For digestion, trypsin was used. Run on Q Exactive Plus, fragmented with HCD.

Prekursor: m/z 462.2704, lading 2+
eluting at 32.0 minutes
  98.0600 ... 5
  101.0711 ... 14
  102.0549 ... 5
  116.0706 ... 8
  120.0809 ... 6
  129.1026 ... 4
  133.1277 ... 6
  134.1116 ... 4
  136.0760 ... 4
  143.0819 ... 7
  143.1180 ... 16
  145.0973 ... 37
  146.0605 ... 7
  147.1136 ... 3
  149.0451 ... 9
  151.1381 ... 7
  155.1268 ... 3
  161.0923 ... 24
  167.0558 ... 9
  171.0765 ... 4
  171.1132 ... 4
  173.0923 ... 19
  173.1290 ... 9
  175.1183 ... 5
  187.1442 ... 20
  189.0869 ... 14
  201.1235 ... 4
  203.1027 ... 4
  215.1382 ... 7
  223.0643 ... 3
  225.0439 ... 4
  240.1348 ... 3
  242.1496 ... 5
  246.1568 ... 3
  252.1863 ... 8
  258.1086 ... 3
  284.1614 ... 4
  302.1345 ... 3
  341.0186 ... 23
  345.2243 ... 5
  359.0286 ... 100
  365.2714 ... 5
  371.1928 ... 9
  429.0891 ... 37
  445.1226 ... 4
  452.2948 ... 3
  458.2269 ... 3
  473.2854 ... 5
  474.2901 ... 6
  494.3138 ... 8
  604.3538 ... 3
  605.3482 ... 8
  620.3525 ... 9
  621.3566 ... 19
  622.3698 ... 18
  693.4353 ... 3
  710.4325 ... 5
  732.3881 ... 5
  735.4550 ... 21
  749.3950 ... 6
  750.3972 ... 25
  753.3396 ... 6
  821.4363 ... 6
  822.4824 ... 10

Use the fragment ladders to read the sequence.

Given a precursor m/z of 462.2704 and a charge of 2+, the neutral mass equals 922.526 Da.

y ladder from the C-terminus, baseline water + proton = 19.018:
y1 151.1381: +132.1203 = K(+4.03)
y2 252.1863: +101.0482 = T
y3 365.2714: +113.0851 = L/I
y4 494.3138: +129.0424 = E
y5 622.3698: +128.0560 = Q
y6 735.4550: +113.0852 = L/I
y7 822.4824: +87.0274 = S
Delta mass, final y ion to intact peptide (MH+): 101.05 = T

The assignment is TSLQEITK(+4), and calculation gives its mass as 922.527 Da. Note that the steps do not separate L from I.

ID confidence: near certain
Ion assignments:
* 101.0711 = Q immonium
* 102.0549 = E immonium
* 133.1277 = y1-18
* 134.1116 = y1-17
* 151.1381 = y1
* 161.0923 = a2
* 171.0765 = b2-18
* 189.0869 = b2
* 252.1863 = y2
* 284.1614 = b3-18
* 365.2714 = y3
* 371.1928 = int. LQE
* 458.2269 = int. SLQE
* 494.3138 = y4
* 604.3538 = y5-18
* 605.3482 = y5-17
* 622.3698 = y5
* 735.4550 = y6
* 822.4824 = y7